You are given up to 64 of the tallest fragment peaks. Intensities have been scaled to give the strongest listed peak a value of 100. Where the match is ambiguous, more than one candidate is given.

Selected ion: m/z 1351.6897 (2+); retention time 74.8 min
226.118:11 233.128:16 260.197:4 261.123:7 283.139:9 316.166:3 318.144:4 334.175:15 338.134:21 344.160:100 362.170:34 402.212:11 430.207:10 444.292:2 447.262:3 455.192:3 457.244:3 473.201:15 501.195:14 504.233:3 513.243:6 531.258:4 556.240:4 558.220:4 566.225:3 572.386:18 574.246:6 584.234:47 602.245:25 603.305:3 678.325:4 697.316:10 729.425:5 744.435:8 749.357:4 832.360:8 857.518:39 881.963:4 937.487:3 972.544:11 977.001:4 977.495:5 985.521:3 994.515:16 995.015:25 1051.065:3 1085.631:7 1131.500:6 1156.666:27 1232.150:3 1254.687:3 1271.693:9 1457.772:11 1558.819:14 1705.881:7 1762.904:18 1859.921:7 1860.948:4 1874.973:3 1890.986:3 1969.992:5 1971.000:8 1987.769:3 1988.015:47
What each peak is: 226.118 internal PQ | 233.128 internal PY-CO | 260.197 y2 | 261.123 internal PY | 283.139 internal PQG | 338.134 b3 | 344.160 internal PYT-H2O | 362.170 internal PYT | 430.207 internal PQGF | 473.201 a4 | 501.195 b4 | 531.258 internal PQGFT | 572.386 y5 | 574.246 a5 | 584.234 b5-H2O | 602.245 b5 | 697.316 b6-H2O | 744.435 y7 | 857.518 y8 | 881.963 y16^2 | 972.544 y9 | 994.515 y18^2 | 995.015 y18^2+i | 1051.065 y19^2 | 1085.631 y10 | 1156.666 y11 | 1271.693 y12 | 1457.772 y13 | 1558.819 y14 | 1705.881 y15 | 1762.904 y16 | 1969.992 y18-H2O | 1971.000 y18-NH3 | 1988.015 y18
Hits:
1. (-17.03)-QEPYTLPQGFTWDALDLGDRGVLK (prob. 99%)
Mods: cyclisation to pyroglutamate on the N-terminus | Molecular formula: C124H184N30O38 | Theoretical neutral mass: 2701.3388 Da | Matched intensity: 82% | Bond coverage: 16 of 23 | Species: Homo sapiens | Precursor neutral mass: 2701.365 Da | Residues whose order the peaks leave open: Q1-P3, P7-Q8, G18-D19, R20-V22, L23-K24

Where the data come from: Sample organism: Homo sapiens. The sample: clinical group: histologically normal; time: fetal; material: heart; extract: basic reversed-phase peptide fractionation; method: basic reversed-phase fractionation, LTQ Orbitrap Elite; fraction: 25. The digestion used trypsin. Ion dissociation was performed by HCD.